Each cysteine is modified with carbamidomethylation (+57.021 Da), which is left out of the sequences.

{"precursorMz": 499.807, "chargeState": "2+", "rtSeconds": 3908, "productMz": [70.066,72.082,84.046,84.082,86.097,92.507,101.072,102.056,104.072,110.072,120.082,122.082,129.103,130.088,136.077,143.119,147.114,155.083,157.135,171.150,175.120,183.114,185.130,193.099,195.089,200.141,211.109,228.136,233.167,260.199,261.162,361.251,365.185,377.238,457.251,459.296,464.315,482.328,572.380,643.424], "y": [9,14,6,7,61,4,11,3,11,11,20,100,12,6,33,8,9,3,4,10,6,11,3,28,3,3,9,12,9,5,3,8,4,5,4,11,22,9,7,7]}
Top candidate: LNQALAQLK
Estimated probability: 0.99
Mods: none
Calculated monoisotopic mass: 997.5920 Da
Explained intensity: 32%
Cleavages seen: 6 of 8
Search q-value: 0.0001
Stretches of unproven order: L1-N2, A6-Q7
Matched peaks: imm(L/I) (86.097), b(2) (228.136), y(1)-H2O (129.103), y(4) (459.296), imm(Q) (101.072), b(2)-NH3 (211.109), y(1) (147.114), y(5) (572.380), imm(K-NH3) (84.082), y(6) (643.424), imm(Q-NH3) (84.046), y(1)-NH3 (130.088), y(2) (260.199), a(2) (200.141)

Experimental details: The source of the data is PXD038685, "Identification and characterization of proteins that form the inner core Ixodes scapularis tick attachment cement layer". Organisms in this study: Ixodes scapularis and Oryctolagus cuniculus. Sample details: extract: urea protein extract, trypsin digest. The protease here was trypsin. The instrument in this experiment was Q Exactive HF.